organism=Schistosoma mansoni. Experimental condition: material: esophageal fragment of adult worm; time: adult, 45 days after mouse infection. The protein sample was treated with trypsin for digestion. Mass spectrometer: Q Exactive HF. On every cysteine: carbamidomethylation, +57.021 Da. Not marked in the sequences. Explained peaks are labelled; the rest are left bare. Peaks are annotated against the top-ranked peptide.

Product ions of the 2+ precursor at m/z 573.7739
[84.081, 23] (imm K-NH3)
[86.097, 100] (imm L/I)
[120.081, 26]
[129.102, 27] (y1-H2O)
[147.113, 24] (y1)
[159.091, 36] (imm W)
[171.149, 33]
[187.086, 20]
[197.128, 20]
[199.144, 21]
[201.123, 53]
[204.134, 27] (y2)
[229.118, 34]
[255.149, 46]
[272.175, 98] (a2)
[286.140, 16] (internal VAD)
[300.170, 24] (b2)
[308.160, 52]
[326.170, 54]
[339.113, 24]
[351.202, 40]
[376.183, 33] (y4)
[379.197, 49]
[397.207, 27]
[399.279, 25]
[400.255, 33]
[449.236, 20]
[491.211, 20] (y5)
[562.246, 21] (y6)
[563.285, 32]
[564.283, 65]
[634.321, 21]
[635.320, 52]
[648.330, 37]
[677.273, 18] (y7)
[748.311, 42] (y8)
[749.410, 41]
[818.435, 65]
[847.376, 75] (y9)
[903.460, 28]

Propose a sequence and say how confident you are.
1. WIVADADGDGK, probability 0.99

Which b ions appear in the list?
b2.

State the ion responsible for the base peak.
The identity of the m/z 86.097 peak is imm L/I: the immonium ion of leucine or isoleucine.

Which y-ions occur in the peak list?
y1, y2, y4, y5, y6, y7, y8 and y9.